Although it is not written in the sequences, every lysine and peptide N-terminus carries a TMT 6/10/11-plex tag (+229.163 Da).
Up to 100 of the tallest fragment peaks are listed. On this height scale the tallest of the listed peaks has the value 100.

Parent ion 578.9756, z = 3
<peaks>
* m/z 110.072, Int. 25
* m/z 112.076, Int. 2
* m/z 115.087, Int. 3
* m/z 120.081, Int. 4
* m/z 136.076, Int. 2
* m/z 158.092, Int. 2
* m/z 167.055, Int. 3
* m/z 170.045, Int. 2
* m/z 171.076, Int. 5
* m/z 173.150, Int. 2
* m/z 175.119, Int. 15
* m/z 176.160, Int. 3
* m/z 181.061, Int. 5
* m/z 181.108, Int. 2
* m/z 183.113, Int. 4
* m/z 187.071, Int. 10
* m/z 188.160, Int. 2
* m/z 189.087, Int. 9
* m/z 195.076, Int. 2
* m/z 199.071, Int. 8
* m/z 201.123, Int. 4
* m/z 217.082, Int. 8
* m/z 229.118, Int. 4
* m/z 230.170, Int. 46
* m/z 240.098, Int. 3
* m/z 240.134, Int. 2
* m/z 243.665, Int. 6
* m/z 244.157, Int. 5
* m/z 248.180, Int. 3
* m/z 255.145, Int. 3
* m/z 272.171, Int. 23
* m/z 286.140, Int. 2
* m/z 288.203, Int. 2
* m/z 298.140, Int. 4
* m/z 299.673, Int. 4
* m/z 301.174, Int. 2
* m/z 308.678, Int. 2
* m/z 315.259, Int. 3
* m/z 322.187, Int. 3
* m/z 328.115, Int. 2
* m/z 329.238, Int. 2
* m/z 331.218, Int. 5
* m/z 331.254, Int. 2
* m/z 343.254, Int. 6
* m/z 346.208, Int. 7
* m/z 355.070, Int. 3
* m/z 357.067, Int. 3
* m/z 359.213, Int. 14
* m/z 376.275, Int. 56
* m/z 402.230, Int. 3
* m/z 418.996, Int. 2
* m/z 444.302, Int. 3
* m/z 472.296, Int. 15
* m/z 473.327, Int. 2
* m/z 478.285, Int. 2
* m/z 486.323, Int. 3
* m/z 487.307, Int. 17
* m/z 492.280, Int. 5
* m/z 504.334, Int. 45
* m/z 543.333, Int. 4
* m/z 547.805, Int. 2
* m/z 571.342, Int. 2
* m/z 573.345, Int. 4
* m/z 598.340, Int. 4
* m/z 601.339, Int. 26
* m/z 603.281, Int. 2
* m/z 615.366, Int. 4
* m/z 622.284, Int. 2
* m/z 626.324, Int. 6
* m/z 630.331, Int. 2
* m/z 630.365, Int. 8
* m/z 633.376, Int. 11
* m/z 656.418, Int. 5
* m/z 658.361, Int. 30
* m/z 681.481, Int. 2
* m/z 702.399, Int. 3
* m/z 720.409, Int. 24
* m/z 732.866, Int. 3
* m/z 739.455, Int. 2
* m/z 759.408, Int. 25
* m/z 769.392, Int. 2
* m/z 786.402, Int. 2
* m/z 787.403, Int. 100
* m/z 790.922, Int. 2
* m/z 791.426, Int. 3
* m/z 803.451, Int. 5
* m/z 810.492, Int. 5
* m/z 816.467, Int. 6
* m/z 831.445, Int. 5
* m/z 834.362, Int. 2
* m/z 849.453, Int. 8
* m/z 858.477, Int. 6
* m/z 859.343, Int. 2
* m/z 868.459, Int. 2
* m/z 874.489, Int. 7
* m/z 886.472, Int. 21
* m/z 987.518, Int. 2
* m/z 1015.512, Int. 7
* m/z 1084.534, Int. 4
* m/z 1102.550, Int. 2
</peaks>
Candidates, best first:
1) ELEGEVESEQK	0.99
Modified residues: only the fixed ones
Formula: C68[13C]8H125N15[15N]2O28
Calculated monoisotopic mass: 1733.9089 Da
Mass error: -2.3 ppm
Intensity explained: 69%
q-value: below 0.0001
Observed mass: 1733.905 Da
Stretches of unproven order: none
Fragment annotation: 787.403 is b(5), 376.275 is y(1), 230.170 is intact tag, 504.334 is y(2), 658.361 is b(4), 601.339 is b(3), 759.408 is a(5), 720.409 is y(4), 886.472 is b(6), 487.307 is y(2)-NH3, 472.296 is b(2), 359.213 is b(1), 633.376 is y(3), 187.071 is internal-EG, 189.087 is internal-ES-CO, 849.453 is y(5), 630.365 is a(4), 199.071 is internal-ES-H2O, 217.082 is internal-ES, 1015.512 is b(7), 858.477 is a(6), 244.157 is y(2)-NH3^2, 831.445 is y(5)-H2O, 331.218 is a(1), 201.123 is internal-EV-CO, 1084.534 is b(8)-H2O, 615.366 is y(3)-H2O, 229.118 is internal-EV, 573.345 is a(3), 702.399 is y(4)-H2O, 486.323 is y(2)-H2O, 444.302 is a(2), 987.518 is a(7), 769.392 is b(5)-H2O, 1102.550 is b(8), 286.140 is internal-GEV, 308.678 is y(3)-NH3^2, 868.459 is b(6)-H2O

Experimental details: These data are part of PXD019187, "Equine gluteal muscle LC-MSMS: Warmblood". Taxonomy: Equus caballus. Conditions of this sample: strain: Warmblood; material: gluteus medius muscle; mixed groups: myofibrillar myopathy and control horses in one TMT10 set; extract: RIPA buffer protein extract, tryptic peptides. Proteolysis: trypsin. Data were collected on Q Exactive HF.